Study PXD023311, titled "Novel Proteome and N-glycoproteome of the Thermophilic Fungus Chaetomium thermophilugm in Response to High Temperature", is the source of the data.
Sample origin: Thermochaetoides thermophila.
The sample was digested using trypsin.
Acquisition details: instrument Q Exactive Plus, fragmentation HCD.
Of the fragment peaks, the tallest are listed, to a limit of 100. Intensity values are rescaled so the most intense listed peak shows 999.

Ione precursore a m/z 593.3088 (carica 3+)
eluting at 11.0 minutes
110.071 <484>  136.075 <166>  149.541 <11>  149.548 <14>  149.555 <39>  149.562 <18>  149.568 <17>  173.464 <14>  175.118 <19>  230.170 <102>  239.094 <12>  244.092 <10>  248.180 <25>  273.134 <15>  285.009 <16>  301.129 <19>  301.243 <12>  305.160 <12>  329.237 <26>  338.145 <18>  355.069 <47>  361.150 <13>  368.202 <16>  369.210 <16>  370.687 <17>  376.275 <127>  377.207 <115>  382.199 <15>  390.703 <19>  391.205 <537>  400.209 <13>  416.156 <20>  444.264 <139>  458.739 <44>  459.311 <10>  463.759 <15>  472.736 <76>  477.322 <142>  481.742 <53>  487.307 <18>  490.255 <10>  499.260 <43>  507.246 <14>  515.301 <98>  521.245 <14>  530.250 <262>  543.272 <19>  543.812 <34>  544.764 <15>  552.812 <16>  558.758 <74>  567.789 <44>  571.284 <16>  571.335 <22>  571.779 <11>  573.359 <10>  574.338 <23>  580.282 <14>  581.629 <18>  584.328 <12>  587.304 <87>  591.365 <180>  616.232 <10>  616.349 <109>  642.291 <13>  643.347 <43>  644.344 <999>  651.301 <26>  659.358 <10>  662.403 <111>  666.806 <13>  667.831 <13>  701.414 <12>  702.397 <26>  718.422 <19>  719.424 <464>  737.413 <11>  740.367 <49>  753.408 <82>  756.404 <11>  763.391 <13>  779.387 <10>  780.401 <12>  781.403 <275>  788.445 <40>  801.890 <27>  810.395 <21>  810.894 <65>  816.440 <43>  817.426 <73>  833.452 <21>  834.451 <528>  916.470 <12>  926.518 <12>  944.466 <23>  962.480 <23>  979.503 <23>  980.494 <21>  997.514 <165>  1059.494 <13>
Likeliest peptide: [TMT6plex]-VDAEHYN[Deamidated]GANTK[TMT6plex]
Match confidence: very strong
Modified residues: a TMT 6/10/11-plex tag on the N-terminus, deamidation on N7 and a TMT 6/10/11-plex tag on K12; Chemical formula: C71[13C]8H122N18[15N]2O26; Precursor mass error: -0.1 ppm; Share of listed intensity explained: 83%; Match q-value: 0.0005; Source protein: Putative heat shock protein (CTHT_0055270, G0SBY8)
Peaks accounted for:
y1: 376.275
y2: 477.322
y3: 591.365
y4: 662.403
y5: 719.424
y6: 834.451
y7: 997.514
y7++: 499.260
y8++: 567.789
y10++: 667.831
b1: 329.237
b2: 444.264
b3: 515.301
b4: 644.344
b5: 781.403
b5++: 391.205
b6: 944.466
b6++: 472.736
b7: 1059.494
b7++: 530.250
b8++: 558.758
b10++: 651.301
y2-H2O: 459.311
y3-H2O: 573.359
y3-NH3: 574.338
y5-H2O: 701.414
y5-NH3: 702.397
y6-H2O: 816.440
y6-NH3: 817.426
y7-H2O: 979.503
y7-NH3: 980.494
y7-H2O++: 490.255
b5-H2O: 763.391
b5-H2O++: 382.199
b7-H2O++: 521.245
b10-H2O++: 642.291
a1: 301.243
a3: 487.307
a4: 616.349
a5: 753.408
a6: 916.470
precursor-H2O+++: 587.304
internal N[Deamidated]GA: 244.092
internal HY-CO: 273.134
internal HY: 301.129
internal AEH: 338.145
internal HYN[Deamidated]: 416.156
Imm-H: 110.071
Imm-Y: 136.075
cleaved tag: 230.170